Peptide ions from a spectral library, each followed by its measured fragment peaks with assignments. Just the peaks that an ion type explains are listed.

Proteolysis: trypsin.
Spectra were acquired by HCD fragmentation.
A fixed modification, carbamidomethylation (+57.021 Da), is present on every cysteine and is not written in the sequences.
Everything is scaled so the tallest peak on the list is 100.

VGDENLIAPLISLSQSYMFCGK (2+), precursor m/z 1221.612
272.124; 6.31 b(3)
341.220; 8.55 int NLI
357.177; 9.92 int ENL
364.166; 14.09 y(3)
401.167; 6.27 b(4)
498.184; 13.00 b(5)-NH3
511.238; 20.53 y(4)
515.210; 10.69 b(5)
611.268; 20.51 b(6)-NH3
628.295; 27.80 b(6)
724.358; 8.14 b(7)-NH3
741.380; 11.94 b(7)
795.389; 6.93 b(8)-NH3
805.334; 8.53 y(6)
812.420; 9.95 b(8)
892.368; 20.41 y(7)
1020.431; 6.44 y(8)
1107.462; 24.17 y(9)
1307.577; 31.51 y(11)
1420.668; 11.61 y(12)
1630.806; 100.00 y(14)
1701.848; 62.95 y(15)
1814.933; 19.40 y(16)
Confidence: 0.99

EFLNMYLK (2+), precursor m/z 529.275
120.081; 100.00 Imm-F
129.102; 43.95 y(1)-H2O
130.087; 29.64 y(1)-NH3
136.076; 50.00 Imm-Y
147.113; 43.68 y(1)
200.141; 5.03 int LN-CO
228.135; 19.08 int LN
242.188; 8.59 y(2)-H2O
246.091; 10.14 int NM
249.124; 47.17 a(2)
260.197; 32.13 y(2)
277.118; 10.19 b(2)
295.111; 9.12 int MY
359.176; 6.50 int LNM
372.192; 7.97 b(3)-H2O
409.155; 16.54 int NMY
423.261; 22.57 y(3)
486.238; 7.93 b(4)-H2O
554.300; 15.84 y(4)
617.278; 8.28 b(5)-H2O
651.316; 10.99 y(5)-NH3
668.346; 38.01 y(5)
781.432; 32.59 y(6)
Confidence: 0.99

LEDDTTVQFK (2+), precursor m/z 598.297
129.103; 57.52 y(1)-H2O
130.087; 14.76 y(1)-NH3
147.113; 26.88 y(1)
173.129; 7.56 int TV-CO
183.113; 5.57 int TV-H2O
201.123; 4.71 int TV
215.139; 100.00 a(2)
228.134; 4.87 int VQ
231.061; 4.26 int DD
243.134; 36.87 b(2)
294.182; 28.10 y(2)
358.163; 4.25 b(3)
404.232; 11.96 y(3)-H2O
405.214; 17.38 y(3)-NH3
422.240; 20.62 y(3)
433.159; 4.59 int DDTT
521.310; 15.89 y(4)
622.361; 13.26 y(5)
723.406; 17.44 y(6)
838.434; 14.01 y(7)
953.460; 58.64 y(8)
1064.492; 10.66 y(9)-H2O
1082.508; 27.49 y(9)
Confidence: 0.99

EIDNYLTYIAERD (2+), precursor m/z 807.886
215.140; 42.65 a(2)
230.078; 21.51 int DN
290.146; 14.64 y(2)
340.148; 13.78 b(3)-H2O
454.197; 13.01 b(4)-H2O
472.224; 12.77 y(4)-H2O
490.227; 53.27 y(4)
603.311; 26.76 y(5)
617.257; 23.36 b(5)-H2O
635.273; 12.68 b(5)
766.373; 45.26 y(6)
867.427; 100.00 y(7)
980.512; 73.39 y(8)
1143.575; 15.66 y(9)
1257.618; 23.66 y(10)
1372.656; 29.08 y(11)
1373.658; 32.62 y(11) 13C
Confidence: 0.99

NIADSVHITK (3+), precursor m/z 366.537
129.103; 54.88 y(1)-H2O
130.087; 46.46 y(1)-NH3
147.113; 50.44 y(1)
200.140; 100.00 a(2)
228.135; 15.11 b(2)
248.161; 21.58 y(2)
249.657; 20.39 y(4)(2+)
324.166; 20.48 int SVH
342.706; 18.60 y(6)(2+)
361.244; 15.49 y(3)
391.213; 7.71 y(7)-H2O(2+)
400.221; 30.03 y(7)(2+)
426.736; 7.18 y(8)-H2O(2+)
435.739; 22.36 y(8)(2+)
439.193; 10.17 int DSVH
498.301; 28.64 y(4)
684.409; 23.75 y(6)
799.428; 18.02 y(7)
Confidence: 0.99